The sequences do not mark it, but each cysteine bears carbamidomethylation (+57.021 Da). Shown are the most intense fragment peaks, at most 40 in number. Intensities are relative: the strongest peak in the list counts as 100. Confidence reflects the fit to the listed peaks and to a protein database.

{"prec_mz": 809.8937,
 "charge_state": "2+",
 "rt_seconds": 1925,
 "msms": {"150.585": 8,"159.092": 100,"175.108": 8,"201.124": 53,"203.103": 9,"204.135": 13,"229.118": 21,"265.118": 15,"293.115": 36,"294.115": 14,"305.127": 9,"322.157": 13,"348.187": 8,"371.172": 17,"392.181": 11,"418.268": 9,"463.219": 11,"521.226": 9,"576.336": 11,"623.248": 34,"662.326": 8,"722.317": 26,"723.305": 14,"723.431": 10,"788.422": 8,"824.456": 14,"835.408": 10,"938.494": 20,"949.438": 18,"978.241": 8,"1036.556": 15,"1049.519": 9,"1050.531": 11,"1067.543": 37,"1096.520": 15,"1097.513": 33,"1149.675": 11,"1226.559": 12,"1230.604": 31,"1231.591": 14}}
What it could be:
#1 TTWYENTFGTTLGK, secure
PTMs: none
Theoretical neutral mass: 1617.7675 Da
Neutral mass: 1617.773 Da
Cleavage: one end was not made by the enzyme
Order not fixed by the main ion series: T7-F8, G9-T10, T11-L12, G13-K14
Peak labels: 159.092 W immonium | 175.108 a2 | 203.103 b2 | 204.135 y2 | 371.172 b3-18 | 418.268 y4 | 576.336 y6 | 824.456 y8 | 938.494 y9 | 1049.519 y10-18 | 1050.531 y10-18+i | 1067.543 y10 | 1230.604 y11

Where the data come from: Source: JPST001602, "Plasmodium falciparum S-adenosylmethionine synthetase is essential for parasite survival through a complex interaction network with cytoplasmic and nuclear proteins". Sample details: organism: Plasmodium falciparum; strain: NF54; extract: streptavidin pull-down of biotinylated proteins; method: nanoLC-MS/MS Orbitrap Exploris 480 DDA positive mode. Peptides were produced with trypsin as the protease. Fragmentation type: HCD.